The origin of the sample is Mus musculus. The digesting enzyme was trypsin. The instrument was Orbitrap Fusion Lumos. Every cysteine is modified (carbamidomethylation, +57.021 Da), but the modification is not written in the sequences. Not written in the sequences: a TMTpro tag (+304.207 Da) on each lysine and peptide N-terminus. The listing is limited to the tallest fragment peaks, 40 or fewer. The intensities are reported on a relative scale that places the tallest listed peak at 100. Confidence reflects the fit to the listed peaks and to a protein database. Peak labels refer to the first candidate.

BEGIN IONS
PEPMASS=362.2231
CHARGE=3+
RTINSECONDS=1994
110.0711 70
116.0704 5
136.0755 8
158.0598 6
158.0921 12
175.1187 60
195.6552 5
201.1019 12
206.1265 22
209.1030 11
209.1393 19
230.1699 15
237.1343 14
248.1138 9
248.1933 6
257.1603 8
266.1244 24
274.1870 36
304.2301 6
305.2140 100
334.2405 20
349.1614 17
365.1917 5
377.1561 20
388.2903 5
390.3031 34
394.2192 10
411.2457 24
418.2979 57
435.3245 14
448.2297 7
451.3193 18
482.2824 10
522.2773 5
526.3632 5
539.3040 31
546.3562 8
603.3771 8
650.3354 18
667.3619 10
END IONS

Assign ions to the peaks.
imm H = 110.0711; y1-NH3 = 158.0921; y1 = 175.1187; y3^2+ = 206.1265; internal AH = 209.1030; internal HV-CO = 209.1393; internal HV = 237.1343; y2-NH3 = 257.1603; internal GAH = 266.1244; y2 = 274.1870; cleaved tag = 305.2140; internal GAHV = 365.1917; a1 = 390.3031; y3-NH3 = 394.2192; y3 = 411.2457; b1 = 418.2979; y4 = 482.2824; y5-NH3 = 522.2773; y5 = 539.3040; b2 = 546.3562; b3 = 603.3771; y6-NH3 = 650.3354; y6 = 667.3619

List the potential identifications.
LQGAHVR (very strong)

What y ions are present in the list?
y1, y2, y3, y4, y5 and y6.

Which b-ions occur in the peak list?
b1, b2 and b3.

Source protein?
Histidine--tRNA ligase, cytoplasmic (Hars1, Q61035), residues 13 to 19.